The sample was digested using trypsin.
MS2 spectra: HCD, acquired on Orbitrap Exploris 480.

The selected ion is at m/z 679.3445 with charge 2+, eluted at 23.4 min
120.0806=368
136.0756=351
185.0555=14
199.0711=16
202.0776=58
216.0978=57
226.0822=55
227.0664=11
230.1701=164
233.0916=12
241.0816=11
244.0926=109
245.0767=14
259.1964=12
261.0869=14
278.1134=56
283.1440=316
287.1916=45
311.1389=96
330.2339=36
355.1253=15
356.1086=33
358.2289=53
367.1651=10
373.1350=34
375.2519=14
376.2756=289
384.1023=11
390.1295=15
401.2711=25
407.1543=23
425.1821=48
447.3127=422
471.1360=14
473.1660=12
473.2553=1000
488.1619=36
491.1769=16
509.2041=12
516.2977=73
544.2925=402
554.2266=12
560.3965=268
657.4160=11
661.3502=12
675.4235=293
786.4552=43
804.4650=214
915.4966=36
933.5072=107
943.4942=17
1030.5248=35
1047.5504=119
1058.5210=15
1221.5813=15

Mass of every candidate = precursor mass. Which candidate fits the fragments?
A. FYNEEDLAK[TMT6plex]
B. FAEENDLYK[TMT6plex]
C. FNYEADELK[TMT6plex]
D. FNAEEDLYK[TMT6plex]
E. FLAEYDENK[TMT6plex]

Answer: A (FYNEEDLAK[TMT6plex]). The number of matched b and y ions is 10 for A, 1 for B, 5 for C, 1 for D and 1 for E.

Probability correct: 0.99
Peak identities: 120.08 (imm F), 136.08 (imm Y), 216.10 (int(NE-28)), 226.08 (int(NE-18)), 227.07 (int(ED-18)), 230.17 (cleaved tag), 244.09 (int(NE)), 245.08 (int(ED)), 278.11 (int(YN)), 283.14 (a2), 311.14 (b2), 355.13 (int(NEE-18)), 373.14 (int(NEE)), 376.28 (y1), 407.15 (int(YNE)), 425.18 (b3), 447.31 (y2), 488.16 (int(NEED)), 554.23 (b4), 560.40 (y3), 657.42 (y4-18), 675.42 (y4), 786.46 (y5-18), 804.47 (y5), 915.50 (y6-18), 933.51 (y6), 1030.52 (y7-17), 1047.55 (y7)